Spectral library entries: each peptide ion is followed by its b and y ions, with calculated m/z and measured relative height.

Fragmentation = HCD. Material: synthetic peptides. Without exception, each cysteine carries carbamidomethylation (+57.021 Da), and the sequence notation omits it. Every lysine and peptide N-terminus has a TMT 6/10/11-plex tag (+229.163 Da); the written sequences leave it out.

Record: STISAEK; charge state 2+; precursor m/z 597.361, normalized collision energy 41
317.2022  85 (b1)
376.2757  100 (y1)
418.2499  98 (b2)
505.3183  52 (y2)
531.3340  81 (b3)
576.3555  20 (y3)
618.3660  60 (b4)
663.3875  91 (y4)
689.4031  28 (b5)
776.4716  18 (y5)
818.4457  28 (b6)
877.5192  57 (y6)

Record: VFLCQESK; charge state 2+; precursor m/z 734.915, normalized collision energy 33
329.2386  100 (b1)
376.2757  23 (y1)
440.7234  3 (y5 2+)
463.3078  49 (y2)
476.3070  58 (b2)
589.3911  35 (b3)
592.3503  24 (y3)
720.4089  26 (y4)
749.4218  15 (b4)
877.4803  9 (b5)
880.4396  39 (y5)
993.5236  22 (y6)
1006.5229  15 (b6)
1093.5549  5 (b7)
1140.5920  44 (y7)

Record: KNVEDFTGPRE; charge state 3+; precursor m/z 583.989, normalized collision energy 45
148.0604  3 (y1)
294.2177  10 (b1 2+)
351.2392  28 (b2 2+)
400.7733  8 (b3 2+)
401.2143  7 (y3)
458.2358  11 (y4)
465.2946  15 (b4 2+)
522.8081  100 (b5 2+)
559.2834  11 (y5)
587.4281  2 (b1)
596.3423  13 (b6 2+)
646.8661  5 (b7 2+)
675.3769  6 (b8 2+)
701.4710  2 (b2)
706.3519  38 (y6)
723.9033  2 (b9 2+)
821.3788  13 (y7)
950.4214  5 (y8)
1044.6090  3 (b5)
1049.4899  3 (y9)
1163.5327  4 (y10)

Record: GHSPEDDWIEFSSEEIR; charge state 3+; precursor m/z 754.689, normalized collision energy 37
175.1190  46 (y1)
212.6289  7 (b2 2+)
256.1450  6 (b3 2+)
287.1917  25 (b1)
288.2030  44 (y2)
304.6713  8 (b4 2+)
369.1926  19 (b5 2+)
417.2456  13 (y3)
424.2506  64 (b2)
426.7061  26 (b6 2+)
484.2196  72 (b7 2+)
511.2826  100 (b3)
546.2882  10 (y4)
577.2592  3 (b8 2+)
608.3354  3 (b4)
633.3203  20 (y5)
720.3522  33 (y6)
737.3780  9 (b5)
852.4049  19 (b6)
867.4207  46 (y7)
967.4319  69 (b7)
996.4633  66 (y8)
1109.5474  25 (y9)
1153.5111  6 (b8)
1295.6266  4 (y10)

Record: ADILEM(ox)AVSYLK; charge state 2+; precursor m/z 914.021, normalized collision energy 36
301.2073  3 (b1)
376.2757  66 (y1)
489.3598  31 (y2)
529.3184  100 (b3)
642.4024  24 (b4)
652.4232  23 (y3)
739.4551  48 (y4)
771.4450  37 (b5)
838.5236  22 (y5)
909.5607  23 (y6)
918.4804  7 (b6)
989.5175  10 (b7)
1056.5961  3 (y7)
1088.5859  8 (b8)
1175.6179  4 (b9)
1185.6387  3 (y8)
1298.7228  5 (y9)
1338.6813  3 (b10)

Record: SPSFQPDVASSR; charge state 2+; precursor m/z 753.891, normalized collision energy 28
317.2022  100 (b1)
519.2885  100 (y5)
731.3682  25 (y7)
776.4140  50 (b5)
988.4937  75 (b7)
1190.5801  75 (y11)

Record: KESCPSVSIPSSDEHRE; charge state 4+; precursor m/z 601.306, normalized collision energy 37
148.0604  9 (y1)
285.6352  1 (y4 2+)
294.2177  3 (b1 2+)
304.1616  5 (y2)
343.1486  1 (y5 2+)
358.7390  8 (b2 2+)
386.6646  4 (y6 2+)
402.2550  8 (b3 2+)
430.1807  7 (y7 2+)
441.2205  26 (y3)
478.7070  33 (y8 2+)
482.2703  80 (b4 2+)
530.7967  8 (b5 2+)
570.2631  24 (y4)
574.3127  100 (b6 2+)
587.4281  3 (b1)
623.8469  49 (b7 2+)
667.3629  86 (b8 2+)
685.2900  8 (y5)
723.9050  2 (b9 2+)
772.3220  21 (y6)
859.3541  35 (y7)
956.4068  70 (y8)
963.5334  4 (b4)
1147.6182  2 (b6)
1156.5229  2 (y10)

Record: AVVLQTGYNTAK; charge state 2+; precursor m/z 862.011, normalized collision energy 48
301.2073  100 (b1)
376.2757  14 (y1)
400.2757  69 (b2)
447.3128  7 (y2)
499.3441  30 (b3)
548.3605  3 (y3)
612.4282  7 (b4)
662.4034  2 (y4)
740.4868  3 (b5)

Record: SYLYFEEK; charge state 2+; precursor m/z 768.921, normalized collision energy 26
317.2022  49 (b1)
376.2757  62 (y1)
480.2656  64 (b2)
505.3183  62 (y2)
593.3496  95 (b3)
634.3609  38 (y3)
756.4130  73 (b4)
781.4293  84 (y4)
903.4814  35 (b5)
944.4927  100 (y5)
1032.5239  45 (b6)
1057.5768  45 (y6)
1161.5665  38 (b7)
1220.6400  37 (y7)